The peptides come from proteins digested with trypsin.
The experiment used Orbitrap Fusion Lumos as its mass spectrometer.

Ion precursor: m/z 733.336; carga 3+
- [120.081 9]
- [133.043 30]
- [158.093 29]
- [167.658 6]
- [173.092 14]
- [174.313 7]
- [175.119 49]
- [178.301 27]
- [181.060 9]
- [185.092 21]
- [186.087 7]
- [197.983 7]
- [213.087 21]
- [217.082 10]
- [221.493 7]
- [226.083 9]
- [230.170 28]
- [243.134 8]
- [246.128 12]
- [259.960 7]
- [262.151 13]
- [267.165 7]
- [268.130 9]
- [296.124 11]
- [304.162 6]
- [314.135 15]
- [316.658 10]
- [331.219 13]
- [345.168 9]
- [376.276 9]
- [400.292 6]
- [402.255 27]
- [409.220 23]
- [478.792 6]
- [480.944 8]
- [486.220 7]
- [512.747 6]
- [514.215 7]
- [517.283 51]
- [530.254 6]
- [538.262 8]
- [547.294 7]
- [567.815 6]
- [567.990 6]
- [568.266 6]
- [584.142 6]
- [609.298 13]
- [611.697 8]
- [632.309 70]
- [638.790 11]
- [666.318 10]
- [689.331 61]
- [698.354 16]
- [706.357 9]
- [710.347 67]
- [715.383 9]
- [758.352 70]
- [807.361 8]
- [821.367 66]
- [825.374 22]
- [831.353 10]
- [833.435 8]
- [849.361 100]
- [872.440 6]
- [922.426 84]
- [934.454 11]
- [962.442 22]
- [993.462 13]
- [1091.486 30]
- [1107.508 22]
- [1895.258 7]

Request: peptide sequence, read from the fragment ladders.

Neutral precursor mass: 2196.986 Da, from m/z 733.336 at charge 3+.

Here is the y series, read from the C-terminus and starting from water plus a proton (19.018):
y1 175.119: +156.101 = R
y2 262.151: +87.032 = S
y3 409.220: +147.069 = F
y4 538.262: +129.042 = E
y5 609.298: +71.036 = A
y6 710.347: +101.049 = T
y7 825.374: +115.027 = D
y8 922.426: +97.052 = P
y9 993.462: +71.036 = A
y10 1107.508: +114.046 = N
Last y ion to MH+: 1090.49 = residues not identified by this step

Beginning at a proton (1.007), read the b ions from the N-terminus:
b1 331.219: +330.212 = T with the terminal +229.16
b2 402.255: +71.036 = A
b3 517.283: +115.028 = D
b4 632.309: +115.026 = D
b5 689.331: +57.022 = G
b6 849.361: +160.030 = C(+57.02)
b7 962.442: +113.081 = L/I
b8 1091.486: +129.044 = E

The peptide (+229.16)-TADDGC(+57.02)LENAPDTAEFSR is the match, with a theoretical mass of 2196.980 Da. These steps cannot tell L from I.

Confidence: almost certain
Labelled peaks: y1 (175.119) | y2 (262.151) | y3 (409.220) | y4 (538.262) | y5 (609.298) | y6 (710.347) | y7 (825.374) | y8 (922.426) | y9 (993.462) | y10 (1107.508) | b1 (331.219) | b2 (402.255) | b3 (517.283) | b4 (632.309) | b5 (689.331) | b6 (849.361) | b7 (962.442) | b8 (1091.486) | y1-NH3 (158.093) | y7-H2O (807.361) | y12-H2O(2+) (666.318) | b6-H2O (831.353) | a6 (821.367) | a7 (934.454) | int(TA) (173.092) | int(PD-CO) (185.092) | int(NA) (186.087) | int(PD) (213.087) | int(DT) (217.082) | int(LE) (243.134) | int(PDT-H2O) (296.124) | int(PDT) (314.135) | int(PDTAE) (514.215) | F immonium (120.081) | C(cam) immonium (133.043) | whole tag (230.170)